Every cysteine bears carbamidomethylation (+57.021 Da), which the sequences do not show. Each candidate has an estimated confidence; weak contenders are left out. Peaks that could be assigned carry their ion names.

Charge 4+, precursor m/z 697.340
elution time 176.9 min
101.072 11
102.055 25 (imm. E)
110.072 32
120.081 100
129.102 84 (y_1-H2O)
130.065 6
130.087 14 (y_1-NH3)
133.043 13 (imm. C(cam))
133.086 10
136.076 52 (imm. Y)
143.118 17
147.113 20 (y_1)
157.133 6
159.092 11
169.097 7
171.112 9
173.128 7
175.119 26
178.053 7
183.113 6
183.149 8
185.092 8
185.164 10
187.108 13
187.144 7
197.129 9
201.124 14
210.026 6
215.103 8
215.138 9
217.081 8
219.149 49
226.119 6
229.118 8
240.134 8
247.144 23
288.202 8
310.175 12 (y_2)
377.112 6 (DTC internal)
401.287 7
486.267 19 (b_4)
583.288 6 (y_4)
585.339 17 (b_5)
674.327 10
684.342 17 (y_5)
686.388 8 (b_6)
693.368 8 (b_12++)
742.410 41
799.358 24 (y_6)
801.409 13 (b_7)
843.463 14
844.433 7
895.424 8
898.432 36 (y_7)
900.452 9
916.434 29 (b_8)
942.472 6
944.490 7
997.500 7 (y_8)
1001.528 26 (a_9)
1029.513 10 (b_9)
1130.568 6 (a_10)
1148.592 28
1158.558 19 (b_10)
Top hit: SRLEVTDDLEKVCNEVVDTCLYK selected as M+1
Assignment confidence: 0.70
Other candidates: SRLEVTDDLEKVCN(deam)EVVDTCLYK 0.15
Protein match: Protein phosphatase 1A (PPM1A, P35813) | Organism: Homo sapiens

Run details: The sample was sourced from Homo sapiens. Sample details: material: peripheral blood mononuclear cells; treatment: inflammatory stimulation plus dexamethasone; extract: cytoplasmic proteins. The protease used was trypsin. Which fragmentation method? HCD.